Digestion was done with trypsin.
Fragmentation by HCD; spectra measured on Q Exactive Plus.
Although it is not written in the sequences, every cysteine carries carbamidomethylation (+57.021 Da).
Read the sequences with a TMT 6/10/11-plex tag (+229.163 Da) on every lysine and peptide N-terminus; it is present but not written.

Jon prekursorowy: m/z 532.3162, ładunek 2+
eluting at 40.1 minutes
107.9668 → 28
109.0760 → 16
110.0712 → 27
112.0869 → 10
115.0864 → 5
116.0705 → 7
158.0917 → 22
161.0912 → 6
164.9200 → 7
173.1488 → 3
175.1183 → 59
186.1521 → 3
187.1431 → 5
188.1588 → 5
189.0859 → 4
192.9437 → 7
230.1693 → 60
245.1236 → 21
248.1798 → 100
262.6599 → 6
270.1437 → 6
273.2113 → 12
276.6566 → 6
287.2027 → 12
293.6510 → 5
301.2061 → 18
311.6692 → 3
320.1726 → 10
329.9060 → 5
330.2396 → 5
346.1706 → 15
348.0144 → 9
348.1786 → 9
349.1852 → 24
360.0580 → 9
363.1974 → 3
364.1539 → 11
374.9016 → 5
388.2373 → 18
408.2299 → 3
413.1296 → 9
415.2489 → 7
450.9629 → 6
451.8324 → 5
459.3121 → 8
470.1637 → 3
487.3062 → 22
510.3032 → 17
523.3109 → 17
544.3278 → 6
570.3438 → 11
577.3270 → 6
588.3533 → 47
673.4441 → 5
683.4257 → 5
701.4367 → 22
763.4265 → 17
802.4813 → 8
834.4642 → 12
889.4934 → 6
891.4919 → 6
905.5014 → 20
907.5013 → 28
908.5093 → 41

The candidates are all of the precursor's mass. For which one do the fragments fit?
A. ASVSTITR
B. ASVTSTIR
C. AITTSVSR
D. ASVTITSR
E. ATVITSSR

The answer is D, ASVTITSR. For the b and y ions, the match counts are 6 for A, 7 for B, 4 for C, 10 for D and 5 for E.

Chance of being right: 99%
Matched peaks:
mz,ion
175.1183,y1
363.1974,y3
577.3270,y5
763.4265,y7
301.2061,b1
388.2373,b2
487.3062,b3
588.3533,b4
701.4367,b5
802.4813,b6
158.0917,y1-17
245.1236,y2-17
346.1706,y3-17
570.3438,b4-18
683.4257,b5-18
273.2113,a1
459.3121,a3
673.4441,a5
523.3109,parent-18^2+
112.0869,R-17 immonium
230.1693,intact tag